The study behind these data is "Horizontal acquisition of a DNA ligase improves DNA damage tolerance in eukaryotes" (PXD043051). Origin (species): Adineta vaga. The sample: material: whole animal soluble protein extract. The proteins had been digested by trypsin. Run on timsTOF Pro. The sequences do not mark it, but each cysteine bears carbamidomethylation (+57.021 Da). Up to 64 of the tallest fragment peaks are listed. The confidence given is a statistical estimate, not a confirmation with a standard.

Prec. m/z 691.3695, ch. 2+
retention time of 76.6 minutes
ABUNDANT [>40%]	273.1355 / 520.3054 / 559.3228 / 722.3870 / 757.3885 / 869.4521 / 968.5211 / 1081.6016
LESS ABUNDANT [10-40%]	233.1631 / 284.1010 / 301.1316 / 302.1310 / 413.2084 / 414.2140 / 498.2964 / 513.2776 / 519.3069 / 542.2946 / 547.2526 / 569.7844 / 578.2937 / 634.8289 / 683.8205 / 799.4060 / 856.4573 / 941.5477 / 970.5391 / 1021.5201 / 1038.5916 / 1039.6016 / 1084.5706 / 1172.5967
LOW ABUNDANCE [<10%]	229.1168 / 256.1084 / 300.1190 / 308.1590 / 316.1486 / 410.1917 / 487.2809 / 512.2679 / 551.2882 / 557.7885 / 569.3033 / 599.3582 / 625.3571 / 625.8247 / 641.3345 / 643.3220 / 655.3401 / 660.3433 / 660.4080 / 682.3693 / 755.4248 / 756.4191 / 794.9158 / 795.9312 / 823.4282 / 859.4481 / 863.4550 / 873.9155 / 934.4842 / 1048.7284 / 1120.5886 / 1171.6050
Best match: NWIVFYPSSLR
Estimated confidence: 99%
Modified residues: none
Theoretical neutral mass: 1380.7190 Da
Error: +3.9 ppm
Share of listed intensity explained: 45%
Backbone bonds with an ion: 5 of 10
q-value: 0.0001
Observed mass: 1380.724 Da
Residues the ladder does not order: N1-W2, P7-R11
Marked peaks: 273.1355: a2; 284.1010: b2-NH3; 301.1316: b2; 414.2140: b3; 513.2776: b4; 542.2946: y5-NH3; 559.3228: y5; 625.8247: y10-NH3++; 643.3220: b5-NH3; 660.3433: b5; 682.3693: precursor-H2O++; 722.3870: y6; 823.4282: b6; 869.4521: y7; 968.5211: y8; 1081.6016: y9